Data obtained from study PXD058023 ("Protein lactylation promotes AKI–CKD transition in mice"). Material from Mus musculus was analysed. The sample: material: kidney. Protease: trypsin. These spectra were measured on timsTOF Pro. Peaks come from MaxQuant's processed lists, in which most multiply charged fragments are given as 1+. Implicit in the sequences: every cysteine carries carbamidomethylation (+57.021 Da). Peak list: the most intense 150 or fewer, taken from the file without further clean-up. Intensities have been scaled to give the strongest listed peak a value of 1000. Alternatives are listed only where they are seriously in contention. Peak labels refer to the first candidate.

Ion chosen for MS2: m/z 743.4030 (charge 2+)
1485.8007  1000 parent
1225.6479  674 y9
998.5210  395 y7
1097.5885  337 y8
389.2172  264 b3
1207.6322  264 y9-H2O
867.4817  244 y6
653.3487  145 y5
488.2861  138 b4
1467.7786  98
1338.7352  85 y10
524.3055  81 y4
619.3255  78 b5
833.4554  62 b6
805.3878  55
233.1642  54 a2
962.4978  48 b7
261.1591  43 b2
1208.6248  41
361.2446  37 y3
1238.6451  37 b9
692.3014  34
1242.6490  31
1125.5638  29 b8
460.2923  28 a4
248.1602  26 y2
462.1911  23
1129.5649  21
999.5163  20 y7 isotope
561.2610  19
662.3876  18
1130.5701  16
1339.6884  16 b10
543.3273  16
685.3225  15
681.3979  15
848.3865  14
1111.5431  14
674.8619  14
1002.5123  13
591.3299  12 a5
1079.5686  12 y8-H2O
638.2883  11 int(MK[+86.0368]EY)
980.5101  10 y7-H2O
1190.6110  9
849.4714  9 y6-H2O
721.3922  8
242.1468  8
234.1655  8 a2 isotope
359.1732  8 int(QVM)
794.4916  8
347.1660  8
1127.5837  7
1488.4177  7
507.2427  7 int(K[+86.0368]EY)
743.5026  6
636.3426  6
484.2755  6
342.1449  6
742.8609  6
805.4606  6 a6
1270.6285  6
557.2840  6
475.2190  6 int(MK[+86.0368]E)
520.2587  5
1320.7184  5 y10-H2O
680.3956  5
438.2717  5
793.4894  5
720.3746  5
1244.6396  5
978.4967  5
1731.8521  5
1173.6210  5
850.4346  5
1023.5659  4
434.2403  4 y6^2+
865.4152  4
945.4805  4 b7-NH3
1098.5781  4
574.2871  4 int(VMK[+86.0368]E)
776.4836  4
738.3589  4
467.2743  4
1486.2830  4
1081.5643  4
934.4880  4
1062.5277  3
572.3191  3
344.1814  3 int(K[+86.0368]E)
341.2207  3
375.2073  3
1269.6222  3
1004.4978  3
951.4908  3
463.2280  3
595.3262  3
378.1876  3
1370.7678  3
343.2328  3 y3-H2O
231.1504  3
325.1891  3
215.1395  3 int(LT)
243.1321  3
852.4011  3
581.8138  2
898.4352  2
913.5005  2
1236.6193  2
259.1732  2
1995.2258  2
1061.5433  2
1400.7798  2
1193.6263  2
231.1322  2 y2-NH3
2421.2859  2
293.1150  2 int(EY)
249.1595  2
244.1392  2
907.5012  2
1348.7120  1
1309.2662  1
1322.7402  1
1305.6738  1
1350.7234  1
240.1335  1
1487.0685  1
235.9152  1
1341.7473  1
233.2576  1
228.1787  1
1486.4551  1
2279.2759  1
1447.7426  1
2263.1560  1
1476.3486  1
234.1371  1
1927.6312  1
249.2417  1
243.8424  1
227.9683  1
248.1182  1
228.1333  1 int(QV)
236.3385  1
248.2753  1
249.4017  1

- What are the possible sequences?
  FIQVMK[+86.0368]EYLTK, 90%

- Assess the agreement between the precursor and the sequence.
  Expected m/z 743.4047; deviation -2.3 ppm.